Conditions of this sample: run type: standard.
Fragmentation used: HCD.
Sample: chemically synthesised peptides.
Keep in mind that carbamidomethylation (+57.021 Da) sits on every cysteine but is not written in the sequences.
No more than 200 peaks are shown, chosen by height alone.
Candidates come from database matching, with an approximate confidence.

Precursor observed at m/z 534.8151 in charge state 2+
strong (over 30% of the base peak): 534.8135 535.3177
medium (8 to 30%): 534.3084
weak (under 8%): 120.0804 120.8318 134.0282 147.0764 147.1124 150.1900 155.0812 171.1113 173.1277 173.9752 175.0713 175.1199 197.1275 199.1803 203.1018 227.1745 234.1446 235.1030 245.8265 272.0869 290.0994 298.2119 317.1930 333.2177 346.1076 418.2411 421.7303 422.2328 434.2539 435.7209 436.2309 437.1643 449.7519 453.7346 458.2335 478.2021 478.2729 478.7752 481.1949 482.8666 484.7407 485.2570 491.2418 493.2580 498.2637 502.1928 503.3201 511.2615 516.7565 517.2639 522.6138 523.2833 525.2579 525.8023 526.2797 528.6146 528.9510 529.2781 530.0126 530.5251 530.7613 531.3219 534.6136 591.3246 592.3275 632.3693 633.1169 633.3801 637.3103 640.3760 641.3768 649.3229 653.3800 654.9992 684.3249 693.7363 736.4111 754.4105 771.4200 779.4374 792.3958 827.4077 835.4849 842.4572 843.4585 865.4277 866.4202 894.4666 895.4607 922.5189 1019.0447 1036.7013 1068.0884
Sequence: ILAMHGLVSK
Probability correct: 0.99
Formula: C48H85N13O12S
Calculated monoisotopic mass: 1067.6161 Da
Error: -0.5 ppm
Backbone bonds with an ion: 8 of 9
Observed mass: 1067.616 Da
Peak identities: 147.11 [y1], 171.11 [int(GL)], 199.18 [a2], 227.17 [b2], 234.14 [y2], 298.21 [b3], 333.22 [y3], 418.24 [b8++], 421.73 [y8++], 422.23 [y8++ isotope], 478.27 [y9++], 478.78 [y9++ isotope], 503.32 [y5], 525.80 [precursor-H2O++], 534.81 [precursor++], 535.32 [precursor++ isotope], 640.38 [y6], 641.38 [y6 isotope], 736.41 [b7], 771.42 [y7], 835.48 [b8], 842.46 [y8], 843.46 [y8 isotope], 922.52 [b9]